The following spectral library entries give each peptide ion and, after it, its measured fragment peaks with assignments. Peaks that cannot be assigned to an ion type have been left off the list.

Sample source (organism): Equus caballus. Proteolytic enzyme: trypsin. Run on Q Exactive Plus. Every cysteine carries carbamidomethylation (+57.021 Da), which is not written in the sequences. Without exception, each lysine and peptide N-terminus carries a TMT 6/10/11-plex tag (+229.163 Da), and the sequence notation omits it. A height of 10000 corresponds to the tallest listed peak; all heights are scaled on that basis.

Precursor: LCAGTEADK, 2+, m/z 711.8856
mz[102.055]=430 "E immonium"
mz[133.043]=371 "C(cam) immonium"
mz[230.170]=10000 "tag ion"
mz[315.259]=759 "a1"
mz[343.253]=1076 "b1"
mz[376.276]=3131 "y1"
mz[475.290]=430 "a2"
mz[491.300]=326 "y2"
mz[503.283]=755 "b2"
mz[562.336]=600 "y3"
mz[732.385]=261 "b5"
mz[849.448]=609 "y6"
mz[861.425]=364 "b6"
mz[920.480]=556 "y7"
mz[932.471]=249 "b7"
mz[1047.493]=1020 "b8"
mz[1080.506]=447 "y8"
Chance of being right: 0.99